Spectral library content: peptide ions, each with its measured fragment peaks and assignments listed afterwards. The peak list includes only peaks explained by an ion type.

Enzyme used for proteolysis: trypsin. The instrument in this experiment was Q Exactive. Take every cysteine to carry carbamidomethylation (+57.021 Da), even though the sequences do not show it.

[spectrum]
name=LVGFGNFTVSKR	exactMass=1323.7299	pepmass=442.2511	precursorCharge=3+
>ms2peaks
[120.081, 584] Imm-F;
[175.120, 260] y1;
[177.103, 465] int GF-CO;
[185.166, 999] a2;
[205.098, 248] int GF;
[213.160, 197] b2;
[390.247, 194] y3;
[454.753, 276] y8 2+;
[489.319, 145] y4;
[556.799, 476] y10 2+;
[590.364, 359] y5;
[737.436, 261] y6;
[851.473, 104] y7;
[891.466, 122] y8-NH3;
[908.500, 313] y8
ID confidence: 0.99

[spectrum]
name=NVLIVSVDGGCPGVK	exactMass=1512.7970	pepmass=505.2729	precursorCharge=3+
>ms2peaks
[129.103, 122] y1-H2O;
[133.044, 115] Imm-C(cam);
[147.114, 153] y1;
[155.082, 98] int PG;
[159.114, 246] int VS-CO;
[169.098, 98] int VS-H2O;
[186.125, 667] a2;
[187.109, 204] int VS;
[199.182, 198] int LI-CO;
[214.120, 578] b2;
[227.177, 242] int LI;
[254.152, 104] int PGV;
[327.204, 830] b3;
[400.258, 983] y4;
[440.289, 433] b4;
[539.358, 107] b5;
[560.289, 129] y5;
[617.310, 223] y6;
[674.333, 611] y7;
[771.346, 184] y8-H2O;
[789.361, 999] y8;
[975.460, 153] y10
ID confidence: 0.99

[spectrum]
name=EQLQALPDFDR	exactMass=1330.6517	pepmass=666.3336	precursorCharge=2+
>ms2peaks
[101.072, 61] Imm-Q;
[102.055, 94] a1;
[175.120, 258] y1;
[240.099, 420] b2-H2O;
[241.083, 69] b2-NH3;
[242.151, 295] int QL;
[258.109, 423] b2;
[313.187, 150] int LQA;
[353.183, 260] b3-H2O;
[370.210, 68] int QLQ;
[371.194, 77] b3;
[437.216, 270] y3;
[472.237, 46] y8-H2O 2+;
[481.241, 151] y8 2+;
[552.283, 175] b5-H2O;
[570.285, 51] b5;
[632.268, 57] y5-NH3;
[649.296, 999] y5;
[762.379, 338] y6;
[833.418, 699] y7;
[944.454, 135] y8-NH3;
[961.478, 384] y8;
[1074.561, 367] y9
ID confidence: 0.99

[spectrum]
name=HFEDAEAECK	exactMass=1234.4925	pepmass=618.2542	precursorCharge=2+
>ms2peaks
[102.056, 83] Imm-E;
[110.072, 999] Imm-H;
[129.103, 191] y1-H2O;
[133.044, 179] Imm-C(cam);
[147.114, 265] y1;
[257.141, 269] a2;
[285.136, 404] b2;
[307.144, 452] y2;
[507.229, 88] y4;
[729.281, 79] b6;
[800.318, 109] b7;
[929.359, 101] b8;
[1098.431, 246] y9
ID confidence: 0.99